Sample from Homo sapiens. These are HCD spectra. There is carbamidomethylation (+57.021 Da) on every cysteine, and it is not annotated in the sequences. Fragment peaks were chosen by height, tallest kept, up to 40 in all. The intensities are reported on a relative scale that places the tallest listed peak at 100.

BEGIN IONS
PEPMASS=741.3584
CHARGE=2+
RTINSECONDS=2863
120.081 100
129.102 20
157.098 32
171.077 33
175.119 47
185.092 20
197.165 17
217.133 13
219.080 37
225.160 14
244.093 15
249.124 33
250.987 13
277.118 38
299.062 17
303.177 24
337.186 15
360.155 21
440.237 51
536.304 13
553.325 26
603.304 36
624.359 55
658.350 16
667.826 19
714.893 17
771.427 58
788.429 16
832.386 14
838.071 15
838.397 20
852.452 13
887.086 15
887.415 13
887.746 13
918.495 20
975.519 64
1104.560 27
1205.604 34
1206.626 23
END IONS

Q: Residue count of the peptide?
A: The peptide is 12 residues long.

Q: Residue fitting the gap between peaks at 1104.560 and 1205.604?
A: The spacing comes out at 101.044. That corresponds to threonine (T), residue mass 101.048.

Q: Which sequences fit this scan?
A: FETEGFFALHQR
Match confidence: 99%

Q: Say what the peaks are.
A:
175.119,y1
303.177,y2
440.237,y3
553.325,y4
624.359,y5
771.427,y6
918.495,y7
975.519,y8
1104.560,y9
1205.604,y10
603.304,y10²⁺
667.826,y11²⁺
277.118,b2
360.155,b3-H2O
249.124,a2
120.081,immonium F

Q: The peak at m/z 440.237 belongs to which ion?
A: The m/z 440.237 peak is y3, meaning the last 3 residues (HQR), charge 1+.

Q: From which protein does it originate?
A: Protein kinase C theta type (PRKCQ, Q04759), residues 134 to 145.

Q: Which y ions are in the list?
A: y1, y2, y3, y4, y5, y6, y7, y8, y9, y10 and y11.